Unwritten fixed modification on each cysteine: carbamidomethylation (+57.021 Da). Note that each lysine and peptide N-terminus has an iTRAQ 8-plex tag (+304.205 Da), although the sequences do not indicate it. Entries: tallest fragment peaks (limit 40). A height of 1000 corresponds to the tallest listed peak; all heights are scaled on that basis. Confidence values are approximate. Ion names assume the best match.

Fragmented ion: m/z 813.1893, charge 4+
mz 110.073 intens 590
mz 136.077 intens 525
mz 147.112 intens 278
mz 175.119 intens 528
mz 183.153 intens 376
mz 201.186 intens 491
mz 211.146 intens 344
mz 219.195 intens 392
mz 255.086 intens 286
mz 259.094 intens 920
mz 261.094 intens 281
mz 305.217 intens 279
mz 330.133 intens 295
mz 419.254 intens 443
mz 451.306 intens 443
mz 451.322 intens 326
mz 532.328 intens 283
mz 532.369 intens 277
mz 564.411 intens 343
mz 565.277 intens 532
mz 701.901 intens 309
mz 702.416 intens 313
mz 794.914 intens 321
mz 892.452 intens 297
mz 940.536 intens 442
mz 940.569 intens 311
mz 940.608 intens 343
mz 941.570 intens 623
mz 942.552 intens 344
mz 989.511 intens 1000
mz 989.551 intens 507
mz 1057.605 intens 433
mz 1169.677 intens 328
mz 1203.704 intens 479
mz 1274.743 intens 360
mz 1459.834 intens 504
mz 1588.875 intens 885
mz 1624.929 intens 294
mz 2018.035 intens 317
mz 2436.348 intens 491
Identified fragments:
175.119 y1
565.277 y4
892.452 y7
989.511 y8
1203.704 b8
1274.743 b9
701.901 b10++
1459.834 b11
1588.875 b12
2018.035 b16-NH3
305.217 whole tag
Sequences that fit:
1) DRLSLVTNAQGEVMESLLPVLDNFER (90%)
Formula: C134[13C]7H233N38[15N]O46S | Calculated mass: 3248.7018 Da | Matched intensity: 32% | Backbone bonds with an ion: 9 of 25 | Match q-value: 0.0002 | Measured neutral mass: 3248.728 Da | Order not fixed by the main ion series: D1-N8, V13-L18, V20-D22, N23-E25

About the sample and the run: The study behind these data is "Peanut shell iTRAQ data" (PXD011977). Sample organism: Arachis hypogaea. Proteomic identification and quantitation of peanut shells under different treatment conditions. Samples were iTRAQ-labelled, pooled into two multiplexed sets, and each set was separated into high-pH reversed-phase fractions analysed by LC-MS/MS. Recorded for this sample: run type: fraction series; material: shell; extract: high-pH reversed-phase peptide fraction; itraq channels: mixed treatment conditions. The protease here was trypsin. Instrument | TripleTOF 5600.